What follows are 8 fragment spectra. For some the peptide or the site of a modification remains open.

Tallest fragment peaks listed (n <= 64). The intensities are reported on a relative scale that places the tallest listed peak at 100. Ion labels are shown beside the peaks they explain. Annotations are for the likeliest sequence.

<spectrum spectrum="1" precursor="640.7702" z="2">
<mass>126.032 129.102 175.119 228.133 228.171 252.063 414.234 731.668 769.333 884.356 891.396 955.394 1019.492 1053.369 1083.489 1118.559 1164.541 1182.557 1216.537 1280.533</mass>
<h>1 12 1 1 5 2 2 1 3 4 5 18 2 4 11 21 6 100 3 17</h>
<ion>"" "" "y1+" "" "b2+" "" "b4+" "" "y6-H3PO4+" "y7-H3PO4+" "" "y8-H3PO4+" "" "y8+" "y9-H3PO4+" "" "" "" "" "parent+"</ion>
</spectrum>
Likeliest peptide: VKADQM[Oxidation]S[Phospho]YSR 50%; or VKADQM[Oxidation]SYS[Phospho]R 45%

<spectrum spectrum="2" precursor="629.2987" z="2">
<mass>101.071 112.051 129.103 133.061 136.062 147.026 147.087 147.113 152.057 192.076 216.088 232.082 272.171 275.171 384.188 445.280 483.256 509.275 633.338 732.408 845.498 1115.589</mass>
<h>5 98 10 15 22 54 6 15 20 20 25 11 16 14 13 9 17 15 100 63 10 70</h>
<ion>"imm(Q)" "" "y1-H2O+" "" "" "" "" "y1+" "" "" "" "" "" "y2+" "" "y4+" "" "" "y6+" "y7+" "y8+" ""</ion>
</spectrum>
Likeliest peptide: TS[Phospho]GSLVGMAVQK 65%; or T[Phospho]SGSLVGMAVQK 15%; or TSGS[Phospho]LVGMAVQK 15%

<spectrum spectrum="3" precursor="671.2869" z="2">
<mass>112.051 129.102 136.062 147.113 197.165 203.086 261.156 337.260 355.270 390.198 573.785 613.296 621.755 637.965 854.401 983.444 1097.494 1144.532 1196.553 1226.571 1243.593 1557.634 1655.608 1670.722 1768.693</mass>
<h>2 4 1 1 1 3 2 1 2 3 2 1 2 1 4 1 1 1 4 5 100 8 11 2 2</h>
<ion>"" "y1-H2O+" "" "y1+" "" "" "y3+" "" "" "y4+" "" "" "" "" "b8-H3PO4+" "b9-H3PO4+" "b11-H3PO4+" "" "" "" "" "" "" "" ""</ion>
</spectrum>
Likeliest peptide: GS[Phospho]REDLVDEGGK 90%

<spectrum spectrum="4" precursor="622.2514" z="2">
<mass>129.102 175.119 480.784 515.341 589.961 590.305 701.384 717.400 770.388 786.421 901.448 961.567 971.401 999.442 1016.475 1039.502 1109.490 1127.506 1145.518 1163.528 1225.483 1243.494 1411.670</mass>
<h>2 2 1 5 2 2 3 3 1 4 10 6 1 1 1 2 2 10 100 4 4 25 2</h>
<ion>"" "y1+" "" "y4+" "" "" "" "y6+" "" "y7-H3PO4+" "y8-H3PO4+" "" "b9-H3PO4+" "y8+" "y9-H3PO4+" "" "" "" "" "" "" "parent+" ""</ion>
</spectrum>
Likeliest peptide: [Acetyl]-SDDS[Phospho]SDALRR 85%; or anything else 15%

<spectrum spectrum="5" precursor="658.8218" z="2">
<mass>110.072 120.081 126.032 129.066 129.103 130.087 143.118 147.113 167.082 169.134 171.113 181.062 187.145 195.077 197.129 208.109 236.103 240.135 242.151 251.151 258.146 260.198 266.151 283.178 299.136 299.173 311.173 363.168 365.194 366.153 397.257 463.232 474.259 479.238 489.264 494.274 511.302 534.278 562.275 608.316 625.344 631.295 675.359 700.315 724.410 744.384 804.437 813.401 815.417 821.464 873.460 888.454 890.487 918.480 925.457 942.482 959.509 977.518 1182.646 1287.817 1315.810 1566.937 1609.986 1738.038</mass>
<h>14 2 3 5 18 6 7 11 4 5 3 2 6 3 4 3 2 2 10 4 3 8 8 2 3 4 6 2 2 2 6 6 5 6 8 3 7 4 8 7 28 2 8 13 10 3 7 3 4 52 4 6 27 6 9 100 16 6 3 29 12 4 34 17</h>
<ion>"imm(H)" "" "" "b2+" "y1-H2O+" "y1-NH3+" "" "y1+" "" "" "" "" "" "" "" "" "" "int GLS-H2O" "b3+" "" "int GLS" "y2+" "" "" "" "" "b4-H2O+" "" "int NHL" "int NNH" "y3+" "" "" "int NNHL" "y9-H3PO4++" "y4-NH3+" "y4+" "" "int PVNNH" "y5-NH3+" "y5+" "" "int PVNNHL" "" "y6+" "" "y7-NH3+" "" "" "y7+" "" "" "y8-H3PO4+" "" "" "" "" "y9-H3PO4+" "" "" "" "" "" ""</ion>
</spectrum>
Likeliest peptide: AGLSS[Phospho]PVNNHLK 90%; or AGLS[Phospho]SPVNNHLK 10%

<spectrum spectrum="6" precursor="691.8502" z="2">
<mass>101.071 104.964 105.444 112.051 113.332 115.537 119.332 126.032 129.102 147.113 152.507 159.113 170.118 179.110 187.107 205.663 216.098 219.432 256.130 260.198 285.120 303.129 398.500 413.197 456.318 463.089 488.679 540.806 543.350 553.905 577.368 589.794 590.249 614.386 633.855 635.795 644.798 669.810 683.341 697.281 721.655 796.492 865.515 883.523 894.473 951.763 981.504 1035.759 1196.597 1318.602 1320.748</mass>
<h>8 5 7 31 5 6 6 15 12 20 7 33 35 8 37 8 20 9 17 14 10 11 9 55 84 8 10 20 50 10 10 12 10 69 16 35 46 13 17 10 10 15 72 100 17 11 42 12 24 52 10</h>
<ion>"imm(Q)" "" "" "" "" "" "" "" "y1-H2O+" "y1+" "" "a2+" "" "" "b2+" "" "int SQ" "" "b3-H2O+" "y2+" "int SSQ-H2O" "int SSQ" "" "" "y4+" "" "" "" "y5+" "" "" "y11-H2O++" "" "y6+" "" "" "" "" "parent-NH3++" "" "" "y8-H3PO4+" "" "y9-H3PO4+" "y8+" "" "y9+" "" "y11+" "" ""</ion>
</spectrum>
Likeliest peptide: VSSQSS[Phospho]LASPVLK 98%

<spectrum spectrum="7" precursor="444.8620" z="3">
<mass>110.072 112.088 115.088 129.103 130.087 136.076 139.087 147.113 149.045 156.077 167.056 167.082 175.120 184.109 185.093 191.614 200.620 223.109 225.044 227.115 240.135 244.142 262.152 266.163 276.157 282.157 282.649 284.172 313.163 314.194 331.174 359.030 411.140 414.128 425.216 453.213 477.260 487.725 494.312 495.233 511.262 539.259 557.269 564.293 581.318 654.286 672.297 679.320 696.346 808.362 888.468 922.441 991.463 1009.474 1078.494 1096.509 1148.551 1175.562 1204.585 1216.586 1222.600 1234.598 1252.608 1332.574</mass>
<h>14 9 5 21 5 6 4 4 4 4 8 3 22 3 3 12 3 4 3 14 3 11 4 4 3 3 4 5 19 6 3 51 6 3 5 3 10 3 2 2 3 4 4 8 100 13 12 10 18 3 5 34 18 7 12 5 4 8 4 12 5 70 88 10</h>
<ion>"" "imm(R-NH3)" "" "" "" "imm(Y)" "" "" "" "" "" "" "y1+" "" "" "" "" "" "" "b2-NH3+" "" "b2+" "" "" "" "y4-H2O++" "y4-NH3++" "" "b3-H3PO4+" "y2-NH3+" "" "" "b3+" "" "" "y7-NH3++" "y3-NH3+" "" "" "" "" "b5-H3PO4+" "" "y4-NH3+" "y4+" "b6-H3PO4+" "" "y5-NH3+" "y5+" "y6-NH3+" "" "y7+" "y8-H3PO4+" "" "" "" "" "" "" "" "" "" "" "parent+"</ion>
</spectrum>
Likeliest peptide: SRS[Phospho]PEDSYRR 99%

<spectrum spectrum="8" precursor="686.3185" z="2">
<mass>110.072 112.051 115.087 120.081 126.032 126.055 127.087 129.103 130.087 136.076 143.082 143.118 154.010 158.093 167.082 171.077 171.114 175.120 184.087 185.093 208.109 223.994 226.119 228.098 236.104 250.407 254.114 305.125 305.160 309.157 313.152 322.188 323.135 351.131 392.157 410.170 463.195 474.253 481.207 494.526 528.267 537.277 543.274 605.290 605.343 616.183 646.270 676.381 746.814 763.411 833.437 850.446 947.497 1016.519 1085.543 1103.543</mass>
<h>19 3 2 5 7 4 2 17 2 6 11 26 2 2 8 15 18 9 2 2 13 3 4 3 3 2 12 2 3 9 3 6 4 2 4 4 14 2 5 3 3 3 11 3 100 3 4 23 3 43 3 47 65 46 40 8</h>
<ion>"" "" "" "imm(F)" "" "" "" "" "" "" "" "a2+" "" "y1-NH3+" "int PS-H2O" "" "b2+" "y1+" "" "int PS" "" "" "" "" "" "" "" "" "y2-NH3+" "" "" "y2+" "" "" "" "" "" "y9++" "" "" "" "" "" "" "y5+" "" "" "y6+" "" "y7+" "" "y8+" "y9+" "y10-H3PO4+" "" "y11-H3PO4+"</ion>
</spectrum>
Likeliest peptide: VASS[Phospho]PSSAPSVFR 90%; or VAS[Phospho]SPSSAPSVFR 10%

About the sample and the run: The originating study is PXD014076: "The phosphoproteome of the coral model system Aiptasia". organism=Exaiptasia diaphana. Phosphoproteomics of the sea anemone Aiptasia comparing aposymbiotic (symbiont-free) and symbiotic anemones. Protein cleavage by trypsin. Peaks come from MaxQuant's processed lists, in which most multiply charged fragments are given as 1+.